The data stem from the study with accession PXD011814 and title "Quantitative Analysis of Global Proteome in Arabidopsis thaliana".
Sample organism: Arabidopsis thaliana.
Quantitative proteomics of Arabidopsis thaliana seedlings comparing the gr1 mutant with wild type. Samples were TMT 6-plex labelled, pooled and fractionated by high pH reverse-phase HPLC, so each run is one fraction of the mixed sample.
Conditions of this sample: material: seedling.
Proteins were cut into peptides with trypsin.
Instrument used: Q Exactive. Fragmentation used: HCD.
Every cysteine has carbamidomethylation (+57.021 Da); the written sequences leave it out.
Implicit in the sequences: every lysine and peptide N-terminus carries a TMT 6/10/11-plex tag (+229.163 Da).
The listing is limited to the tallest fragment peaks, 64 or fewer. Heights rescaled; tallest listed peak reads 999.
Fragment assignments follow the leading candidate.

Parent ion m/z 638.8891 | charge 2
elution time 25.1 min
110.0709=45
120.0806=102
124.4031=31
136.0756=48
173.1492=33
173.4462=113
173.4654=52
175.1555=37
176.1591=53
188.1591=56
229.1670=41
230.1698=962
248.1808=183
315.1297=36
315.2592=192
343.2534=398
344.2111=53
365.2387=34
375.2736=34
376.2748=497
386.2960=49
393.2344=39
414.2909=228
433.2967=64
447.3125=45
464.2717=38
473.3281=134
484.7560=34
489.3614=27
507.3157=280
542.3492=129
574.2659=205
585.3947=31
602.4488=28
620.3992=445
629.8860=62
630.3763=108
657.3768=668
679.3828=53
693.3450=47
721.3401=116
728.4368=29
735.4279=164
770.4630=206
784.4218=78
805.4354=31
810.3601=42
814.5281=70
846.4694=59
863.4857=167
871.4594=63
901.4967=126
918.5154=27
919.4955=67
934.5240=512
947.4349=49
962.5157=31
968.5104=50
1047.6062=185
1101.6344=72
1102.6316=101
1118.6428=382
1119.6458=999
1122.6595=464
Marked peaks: cleaved tag 230.1698, b4+ 657.3768, y6+ 934.5240, y1+ 376.2748, y3+ 620.3992, b1+ 343.2534, y2+ 507.3157, b2+ 414.2909, b5+ 770.4630, a1+ 315.2592, y5+ 863.4857, y4+ 735.4279, b3+ 542.3492, b6+ 901.4967, parent-NH3++ 630.3763, parent-H2O++ 629.8860, a2+ 386.2960, int. AQD 315.1297
First choice: LAQDIMK 0.99
Modifications: only the fixed ones
Bond coverage: 6 of 6
Order not shown by the fragments: none